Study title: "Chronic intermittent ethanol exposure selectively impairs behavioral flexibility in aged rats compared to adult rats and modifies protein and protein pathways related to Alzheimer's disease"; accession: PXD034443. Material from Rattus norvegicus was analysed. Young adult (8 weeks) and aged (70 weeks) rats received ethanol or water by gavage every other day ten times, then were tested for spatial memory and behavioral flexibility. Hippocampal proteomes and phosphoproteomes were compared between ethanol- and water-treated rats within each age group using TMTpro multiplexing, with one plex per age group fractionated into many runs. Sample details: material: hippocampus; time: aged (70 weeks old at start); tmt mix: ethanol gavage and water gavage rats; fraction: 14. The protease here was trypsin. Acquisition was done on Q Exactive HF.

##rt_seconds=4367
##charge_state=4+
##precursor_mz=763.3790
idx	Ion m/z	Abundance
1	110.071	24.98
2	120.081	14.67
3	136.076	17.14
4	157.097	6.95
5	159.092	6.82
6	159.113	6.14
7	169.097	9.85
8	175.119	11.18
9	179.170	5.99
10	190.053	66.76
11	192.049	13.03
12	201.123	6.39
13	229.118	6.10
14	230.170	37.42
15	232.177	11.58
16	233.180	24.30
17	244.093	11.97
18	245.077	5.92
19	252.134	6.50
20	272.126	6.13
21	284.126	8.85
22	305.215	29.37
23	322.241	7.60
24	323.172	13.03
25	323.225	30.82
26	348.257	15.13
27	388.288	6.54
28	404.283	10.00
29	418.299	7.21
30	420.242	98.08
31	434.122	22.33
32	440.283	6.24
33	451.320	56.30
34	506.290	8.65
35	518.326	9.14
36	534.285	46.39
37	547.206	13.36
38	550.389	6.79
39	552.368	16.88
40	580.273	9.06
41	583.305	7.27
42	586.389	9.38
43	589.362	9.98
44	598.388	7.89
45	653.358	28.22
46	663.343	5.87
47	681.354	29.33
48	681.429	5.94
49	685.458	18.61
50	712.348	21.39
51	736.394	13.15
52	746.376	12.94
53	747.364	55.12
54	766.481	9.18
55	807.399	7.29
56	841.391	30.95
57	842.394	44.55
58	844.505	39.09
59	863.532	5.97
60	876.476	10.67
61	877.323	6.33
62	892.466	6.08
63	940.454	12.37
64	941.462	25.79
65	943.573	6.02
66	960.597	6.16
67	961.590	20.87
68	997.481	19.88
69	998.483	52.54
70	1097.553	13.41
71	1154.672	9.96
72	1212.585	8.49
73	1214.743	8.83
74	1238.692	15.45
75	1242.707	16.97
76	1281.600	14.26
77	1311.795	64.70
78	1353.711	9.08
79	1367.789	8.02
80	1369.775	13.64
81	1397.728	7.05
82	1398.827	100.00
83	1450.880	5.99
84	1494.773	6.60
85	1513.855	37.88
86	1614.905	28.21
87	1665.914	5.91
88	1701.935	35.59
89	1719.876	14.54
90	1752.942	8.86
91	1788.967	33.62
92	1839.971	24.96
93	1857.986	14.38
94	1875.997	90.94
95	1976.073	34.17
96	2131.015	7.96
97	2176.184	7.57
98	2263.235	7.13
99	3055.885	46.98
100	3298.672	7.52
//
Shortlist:
1. [+42.0106]-M[+15.9949]EDIDQSSLVSSSTDSPPRPPPAFK[+304.2071] - very likely, 90%
Theoretical neutral mass: 3049.4875 Da | Neutral mass: 3049.487 Da | Order taken from the database: E2-D3, D5-S7, S8-P20, P22-A23
Ion assignments: 120.081: immonium F, 190.053: b1, 305.215: tag ion, 434.122: b3, 451.320: y1, 547.206: b4, 598.388: y2, 766.481: y4, 863.532: y5, 877.323: b7